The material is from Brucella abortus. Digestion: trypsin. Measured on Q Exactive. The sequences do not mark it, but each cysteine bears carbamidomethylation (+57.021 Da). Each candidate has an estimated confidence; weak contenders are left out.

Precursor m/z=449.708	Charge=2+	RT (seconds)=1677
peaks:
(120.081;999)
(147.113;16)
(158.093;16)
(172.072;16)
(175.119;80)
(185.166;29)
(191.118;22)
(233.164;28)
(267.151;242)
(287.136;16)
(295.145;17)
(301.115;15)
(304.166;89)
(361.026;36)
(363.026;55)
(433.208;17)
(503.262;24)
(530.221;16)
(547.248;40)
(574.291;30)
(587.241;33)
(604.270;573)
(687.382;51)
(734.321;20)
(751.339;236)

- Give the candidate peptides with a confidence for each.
  * FFGNEER 0.99

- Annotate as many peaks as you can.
  120.08 F immonium | 604.27 y5 | 267.15 a2 | 751.34 y6 | 304.17 y2 | 175.12 y1 | 547.25 y4 | 587.24 y5-NH3 | 433.21 y3 | 295.15 b2 | 172.07 internal-GN | 530.22 y4-NH3 | 287.14 y2-NH3 | 158.09 y1-NH3 | 301.12 internal-GNE

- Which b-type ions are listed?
  b2.

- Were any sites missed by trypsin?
  No site was missed.

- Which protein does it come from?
  Nicotinate phosphoribosyltransferase (pncB, Q57FQ9), residues 421 to 427.

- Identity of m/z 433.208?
  Identity of m/z 433.208: y3 - the last 3 residues (EER), charge 1+.